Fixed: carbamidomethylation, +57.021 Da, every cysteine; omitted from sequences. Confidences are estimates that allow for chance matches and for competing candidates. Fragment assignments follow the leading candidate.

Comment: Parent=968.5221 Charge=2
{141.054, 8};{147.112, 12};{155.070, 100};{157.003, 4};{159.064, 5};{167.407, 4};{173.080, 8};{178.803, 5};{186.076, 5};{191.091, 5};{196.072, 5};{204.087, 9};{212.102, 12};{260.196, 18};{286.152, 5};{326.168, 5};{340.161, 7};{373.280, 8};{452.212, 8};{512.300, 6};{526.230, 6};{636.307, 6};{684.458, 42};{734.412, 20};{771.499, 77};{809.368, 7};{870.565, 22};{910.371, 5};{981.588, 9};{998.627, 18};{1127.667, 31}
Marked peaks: y1 at 147.112, int. PN at 212.102, y2 at 260.196, b3 at 326.168, int. PNQ at 340.161, y3 at 373.280, b5-18 at 452.212, y6 at 684.458, y7 at 771.499, b8 at 809.368, y8 at 870.565, y9-17 at 981.588, y9 at 998.627, y10 at 1127.667
Candidate: [Gln->pyro-Glu]-QLTSGPNQEQVSPLTLLK
Reliability: 99%
Cleavages seen: 9 of 17
Source protein: Alpha-2-antiplasmin (SERPINF2, P08697)
Location: 34-51
Organism: Homo sapiens

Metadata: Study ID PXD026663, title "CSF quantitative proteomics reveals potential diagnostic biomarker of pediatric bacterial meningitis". The analysed material came from Homo sapiens. Conditions of this sample: material: cerebrospinal fluid. The peptides come from proteins digested with trypsin. Which instrument? Q Exactive. Peaks come from MaxQuant's processed lists, in which most multiply charged fragments are given as 1+.